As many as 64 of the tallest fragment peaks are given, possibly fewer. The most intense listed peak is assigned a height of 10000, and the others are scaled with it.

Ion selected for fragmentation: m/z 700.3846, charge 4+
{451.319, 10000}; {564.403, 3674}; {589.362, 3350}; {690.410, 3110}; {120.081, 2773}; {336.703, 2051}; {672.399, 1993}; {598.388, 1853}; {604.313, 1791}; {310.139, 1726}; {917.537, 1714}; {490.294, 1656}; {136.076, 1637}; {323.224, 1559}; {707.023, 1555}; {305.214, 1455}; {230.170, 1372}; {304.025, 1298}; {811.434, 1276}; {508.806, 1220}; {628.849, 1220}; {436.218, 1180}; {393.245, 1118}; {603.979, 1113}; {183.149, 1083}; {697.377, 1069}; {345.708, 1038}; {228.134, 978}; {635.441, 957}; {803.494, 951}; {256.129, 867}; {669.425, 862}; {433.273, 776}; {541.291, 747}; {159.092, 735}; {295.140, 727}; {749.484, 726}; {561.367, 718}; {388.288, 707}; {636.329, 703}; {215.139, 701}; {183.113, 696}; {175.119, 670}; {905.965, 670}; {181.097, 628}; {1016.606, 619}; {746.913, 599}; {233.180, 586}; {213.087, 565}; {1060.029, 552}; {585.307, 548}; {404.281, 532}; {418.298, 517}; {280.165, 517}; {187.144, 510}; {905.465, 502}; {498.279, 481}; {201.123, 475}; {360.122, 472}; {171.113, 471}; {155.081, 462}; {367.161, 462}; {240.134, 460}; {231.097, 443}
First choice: [+304.2071]-GAGVTLNVLEM[+15.9949]TADDLENALK[+304.2071]
Match confidence: confident
Modifications: a TMTpro tag on the N-terminus, oxidation on M11 and a TMTpro tag on K21; Error: +2.3 ppm; Bonds covered: 12 of 20; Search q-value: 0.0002; Measured neutral mass: 2797.509 Da
Ions assigned:
{451.319, 10000} = y(1); {564.403, 3674} = y(2); {589.362, 3350} = b(4); {690.410, 3110} = b(5); {120.081, 2773} = none; {336.703, 2051} = none; {672.399, 1993} = b(5)-H2O; {598.388, 1853} = none; {604.313, 1791} = none; {310.139, 1726} = none; {917.537, 1714} = b(7); {490.294, 1656} = b(3); {136.076, 1637} = none; {323.224, 1559} = none; {707.023, 1555} = none; {305.214, 1455} = cleaved tag; {230.170, 1372} = none; {304.025, 1298} = none; {811.434, 1276} = none; {508.806, 1220} = none; {628.849, 1220} = none; {436.218, 1180} = none; {393.245, 1118} = none; {603.979, 1113} = none; {183.149, 1083} = none; {697.377, 1069} = y(10)^2+; {345.708, 1038} = none; {228.134, 978} = AGV internal; {635.441, 957} = y(3); {803.494, 951} = b(6); {256.129, 867} = none; {669.425, 862} = none; {433.273, 776} = b(2); {541.291, 747} = none; {159.092, 735} = none; {295.140, 727} = none; {749.484, 726} = y(4); {561.367, 718} = a(4); {388.288, 707} = none; {636.329, 703} = none; {215.139, 701} = none; {183.113, 696} = none; {175.119, 670} = none; {905.965, 670} = none; {181.097, 628} = none; {1016.606, 619} = b(8); {746.913, 599} = none; {233.180, 586} = none; {213.087, 565} = none; {1060.029, 552} = none; {585.307, 548} = none; {404.281, 532} = none; {418.298, 517} = none; {280.165, 517} = none; {187.144, 510} = none; {905.465, 502} = none; {498.279, 481} = none; {201.123, 475} = none; {360.122, 472} = none; {171.113, 471} = none; {155.081, 462} = none; {367.161, 462} = none; {240.134, 460} = none; {231.097, 443} = none

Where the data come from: The sample was taken from Rattus norvegicus. Sample details: strain: Wistar (RjHan:WI), male; material: liver; fraction: 2. Cleaved with trypsin. Instrument: Q Exactive HF (fragmentation by HCD).